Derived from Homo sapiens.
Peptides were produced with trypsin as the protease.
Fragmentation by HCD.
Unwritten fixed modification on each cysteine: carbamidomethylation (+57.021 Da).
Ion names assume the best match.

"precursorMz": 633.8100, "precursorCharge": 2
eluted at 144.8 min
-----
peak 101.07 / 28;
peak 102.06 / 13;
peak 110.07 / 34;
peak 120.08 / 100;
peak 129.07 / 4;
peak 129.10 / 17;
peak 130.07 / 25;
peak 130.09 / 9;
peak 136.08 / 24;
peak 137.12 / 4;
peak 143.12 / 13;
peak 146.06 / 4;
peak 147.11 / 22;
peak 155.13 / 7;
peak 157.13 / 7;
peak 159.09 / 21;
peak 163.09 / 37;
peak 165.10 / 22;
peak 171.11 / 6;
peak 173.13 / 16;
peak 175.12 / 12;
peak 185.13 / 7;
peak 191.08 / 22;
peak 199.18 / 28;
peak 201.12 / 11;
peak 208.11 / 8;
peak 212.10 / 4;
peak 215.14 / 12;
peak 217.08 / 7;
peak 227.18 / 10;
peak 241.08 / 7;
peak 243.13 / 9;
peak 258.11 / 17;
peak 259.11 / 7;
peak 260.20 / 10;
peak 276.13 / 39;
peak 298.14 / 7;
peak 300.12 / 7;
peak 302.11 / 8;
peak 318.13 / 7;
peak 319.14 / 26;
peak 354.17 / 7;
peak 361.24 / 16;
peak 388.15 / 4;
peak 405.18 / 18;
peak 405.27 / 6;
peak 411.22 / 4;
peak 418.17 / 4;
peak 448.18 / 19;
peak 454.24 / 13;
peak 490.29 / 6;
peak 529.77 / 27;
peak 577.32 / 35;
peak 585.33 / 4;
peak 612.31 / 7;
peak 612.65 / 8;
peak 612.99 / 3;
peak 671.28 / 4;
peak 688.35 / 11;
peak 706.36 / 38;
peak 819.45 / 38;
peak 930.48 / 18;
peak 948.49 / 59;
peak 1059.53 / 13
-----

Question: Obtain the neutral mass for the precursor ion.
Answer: Result 1265.605 Da; calc: (m/z − 1.00728) × 2.

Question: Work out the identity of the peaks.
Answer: 147.11 -> y1 +K, 260.20 -> y2 +L, 361.24 -> y3 +T, 490.29 -> y4 +E, 577.32 -> y5 +S, 706.36 -> y6 +E, 819.45 -> y7 +L, 948.49 -> y8 +E, 191.08 -> b1 +[Carbamyl]-F, 319.14 -> b2 +Q, 448.18 -> b3 +E, 129.10 -> y1-H2O, 130.09 -> y1-NH3, 688.35 -> y6-H2O, 930.48 -> y8-H2O, 1059.53 -> y9-NH3, 529.77 -> y9-H2O++, 302.11 -> b2-NH3, 163.09 -> a1, 215.14 -> internal-TL, 217.08 -> internal-ES, 243.13 -> internal-EL, 258.11 -> internal-QE, 300.12 -> internal-SET-H2O, 318.13 -> internal-SET, 101.07 -> Q immonium, 102.06 -> E immonium, 120.08 -> F immonium

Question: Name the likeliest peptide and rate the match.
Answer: {"[Carbamyl]-FQELESETLK": "90%"}